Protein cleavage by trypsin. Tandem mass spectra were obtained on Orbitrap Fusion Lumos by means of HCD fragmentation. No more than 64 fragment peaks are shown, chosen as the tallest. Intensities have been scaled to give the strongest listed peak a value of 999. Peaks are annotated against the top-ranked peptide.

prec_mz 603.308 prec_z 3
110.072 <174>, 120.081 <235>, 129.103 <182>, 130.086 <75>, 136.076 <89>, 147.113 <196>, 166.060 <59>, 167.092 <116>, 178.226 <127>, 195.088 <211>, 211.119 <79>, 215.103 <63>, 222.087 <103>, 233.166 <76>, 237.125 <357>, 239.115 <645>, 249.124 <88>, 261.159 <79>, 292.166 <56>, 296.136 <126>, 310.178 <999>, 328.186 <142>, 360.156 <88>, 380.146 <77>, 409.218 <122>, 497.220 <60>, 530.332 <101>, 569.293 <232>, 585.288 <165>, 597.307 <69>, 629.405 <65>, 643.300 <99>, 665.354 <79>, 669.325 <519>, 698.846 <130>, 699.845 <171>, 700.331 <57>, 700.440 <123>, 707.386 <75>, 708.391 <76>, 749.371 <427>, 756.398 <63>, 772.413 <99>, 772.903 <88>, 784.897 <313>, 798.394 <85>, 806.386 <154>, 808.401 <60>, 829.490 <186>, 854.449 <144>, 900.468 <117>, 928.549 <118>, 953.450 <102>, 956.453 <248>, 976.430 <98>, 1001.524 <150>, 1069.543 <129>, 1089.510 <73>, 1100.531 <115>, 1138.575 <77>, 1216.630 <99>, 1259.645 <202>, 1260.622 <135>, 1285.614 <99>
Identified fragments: y1 (147.113), y7 (798.394), y9 (956.453), y10 (1069.543), y11 (1216.630), y12++ (665.354), y14++ (772.413), b3 (380.146), y1-H2O (129.103), y1-NH3 (130.086), a2 (237.125), parent-H2O+++ (597.307), int. DVL (328.186), Imm-H (110.072), Imm-F (120.081), Imm-Y (136.076)
Matches:
  TYDVLFLGTGDGWVHK (0.98)
Modified residues: none | Formula: C85H122N20O24 | Observed mass: 1806.902 Da | Order not shown by the fragments: T1-Y2, G8-T9, G10-H15
Probably co-isolated: THGLLGQFFHPFDYK (3+, m/z 602.97): b2 (239.115), b3 (296.136), y2 (310.178), y5 (669.325), b7 (707.386), y6 (806.386), y7 (953.450), b9 (1001.524), y8 (1100.531), y10 (1285.614)